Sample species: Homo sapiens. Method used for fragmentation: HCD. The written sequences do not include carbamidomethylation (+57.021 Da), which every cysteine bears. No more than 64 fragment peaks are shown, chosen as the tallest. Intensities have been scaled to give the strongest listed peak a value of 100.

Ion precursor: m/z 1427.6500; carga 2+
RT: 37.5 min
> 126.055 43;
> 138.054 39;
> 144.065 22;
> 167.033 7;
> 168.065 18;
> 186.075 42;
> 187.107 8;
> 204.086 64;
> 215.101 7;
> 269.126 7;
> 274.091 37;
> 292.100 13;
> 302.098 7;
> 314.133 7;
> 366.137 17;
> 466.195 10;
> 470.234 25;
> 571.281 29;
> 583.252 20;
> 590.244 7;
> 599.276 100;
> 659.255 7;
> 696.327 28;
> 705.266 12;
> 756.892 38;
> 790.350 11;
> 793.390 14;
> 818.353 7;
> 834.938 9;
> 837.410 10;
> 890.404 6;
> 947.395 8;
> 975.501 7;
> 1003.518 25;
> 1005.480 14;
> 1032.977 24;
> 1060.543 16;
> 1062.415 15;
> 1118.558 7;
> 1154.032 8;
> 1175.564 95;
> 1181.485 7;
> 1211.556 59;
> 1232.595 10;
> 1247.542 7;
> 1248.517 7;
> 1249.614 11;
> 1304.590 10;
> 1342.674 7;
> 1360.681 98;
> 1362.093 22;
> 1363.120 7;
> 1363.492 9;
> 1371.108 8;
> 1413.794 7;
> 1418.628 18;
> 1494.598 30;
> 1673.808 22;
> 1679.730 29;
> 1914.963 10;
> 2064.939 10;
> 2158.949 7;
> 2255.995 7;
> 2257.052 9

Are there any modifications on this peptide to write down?
Yes, record acetylation on the N-terminus.

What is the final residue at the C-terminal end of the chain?
L/I (leucine or isoleucine).

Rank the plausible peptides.
(+42.01)-AAEREPPPLGDGKPTDFEDLEDGEDL (very strong)

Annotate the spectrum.
y7 (790.350), y10 (1181.485), y13 (1494.598), y15 (1679.730), y20 (2158.949), y21 (2255.995), y25(2+) (1371.108), b3 (314.133), b4 (470.234), b5 (599.276), b6 (696.327), b7 (793.390), b9 (1003.518), b10 (1060.543), b11 (1175.564), b12 (1232.595), b13 (1360.681), b16 (1673.808), b16(2+) (837.410), b19 (2064.939), b19(2+) (1032.977), b21(2+) (1154.032), b22(2+) (1211.556), b24(2+) (1304.590), b25(2+) (1362.093), y6-18 (659.255), b13-18 (1342.674), a5 (571.281), precursor-18(2+) (1418.628), EDG internal (302.098), PTDFE internal (590.244), PTDFED internal (705.266)